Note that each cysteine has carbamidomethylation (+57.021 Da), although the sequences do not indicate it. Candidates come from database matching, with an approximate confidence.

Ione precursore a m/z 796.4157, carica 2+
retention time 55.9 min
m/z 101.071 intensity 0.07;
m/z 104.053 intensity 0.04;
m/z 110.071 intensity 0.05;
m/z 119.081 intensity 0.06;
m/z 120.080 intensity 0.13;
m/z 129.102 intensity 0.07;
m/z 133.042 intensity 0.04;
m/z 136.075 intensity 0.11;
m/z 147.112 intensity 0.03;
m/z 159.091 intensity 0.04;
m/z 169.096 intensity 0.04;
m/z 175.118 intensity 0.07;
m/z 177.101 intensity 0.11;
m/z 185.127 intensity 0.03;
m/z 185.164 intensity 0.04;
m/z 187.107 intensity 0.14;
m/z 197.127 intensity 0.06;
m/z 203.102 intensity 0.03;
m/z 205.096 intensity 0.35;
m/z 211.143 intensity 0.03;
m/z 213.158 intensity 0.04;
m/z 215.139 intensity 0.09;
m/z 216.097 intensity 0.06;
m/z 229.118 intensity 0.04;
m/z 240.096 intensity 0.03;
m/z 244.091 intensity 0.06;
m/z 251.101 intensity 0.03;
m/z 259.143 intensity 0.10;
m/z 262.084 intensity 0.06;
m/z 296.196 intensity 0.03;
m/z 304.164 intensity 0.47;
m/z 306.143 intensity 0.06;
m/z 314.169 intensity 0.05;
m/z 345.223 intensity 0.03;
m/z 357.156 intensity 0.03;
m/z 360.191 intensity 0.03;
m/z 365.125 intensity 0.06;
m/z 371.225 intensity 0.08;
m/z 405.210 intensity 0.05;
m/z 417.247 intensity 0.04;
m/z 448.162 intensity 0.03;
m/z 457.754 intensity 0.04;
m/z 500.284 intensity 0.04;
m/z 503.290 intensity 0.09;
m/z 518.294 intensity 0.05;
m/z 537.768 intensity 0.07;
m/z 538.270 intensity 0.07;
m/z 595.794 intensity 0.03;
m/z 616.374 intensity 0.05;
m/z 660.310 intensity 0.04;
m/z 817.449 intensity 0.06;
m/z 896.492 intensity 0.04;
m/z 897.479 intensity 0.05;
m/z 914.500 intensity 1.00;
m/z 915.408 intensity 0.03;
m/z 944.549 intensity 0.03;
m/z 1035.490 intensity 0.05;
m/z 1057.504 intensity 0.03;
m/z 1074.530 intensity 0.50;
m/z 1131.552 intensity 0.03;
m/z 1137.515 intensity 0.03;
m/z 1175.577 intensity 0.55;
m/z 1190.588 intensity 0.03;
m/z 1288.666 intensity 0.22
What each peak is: 175.118 [y1 +R], 345.223 [y3 +GL], 503.290 [y5 +GT], 616.374 [y6 +L], 817.449 [y8 +SN], 914.500 [y9 +P], 457.754 [y9^2+], 1074.530 [y10 +C], 537.768 [y10^2+], 1175.577 [y11 +T], 1288.666 [y12 +L], 205.096 [b2 +GF], 304.164 [b3 +V], 417.247 [b4 +L], 518.294 [b5 +T], 896.492 [y9-H2O], 897.479 [y9-NH3], 1057.504 [y10-NH3], 500.284 [b5-H2O], 660.310 [b6-H2O], 177.101 [a2], 185.164 [int(VL-CO)], 197.127 [int(LT-H2O)], 213.158 [int(VL)], 215.139 [int(LT)], 216.097 [int(GTG)], 262.084 [int(TC)], 120.080 [imm F], 133.042 [imm C(cam)], 538.270 [y10^2+ M+1]
Candidates:
- GFVLTCPSNLGTGLR, probability 99%
Molecular formula: C69H114N20O21S; Theoretical neutral mass: 1590.8188 Da; Cleavages seen: 10 of 14; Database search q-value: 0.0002; Measured neutral mass: 1590.817 Da; Peptide ends: one end was not made by the enzyme; Residues whose order the peaks leave open: G1-F2, S8-N9, G11-T12, G13-L14

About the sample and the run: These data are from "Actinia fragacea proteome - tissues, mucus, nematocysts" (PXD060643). The biological material was derived from Actinia fragacea. Sample details: extract: SDT buffer protein extract, trypsin digest. Cleaved with trypsin. The experiment used Q Exactive HF as its mass spectrometer.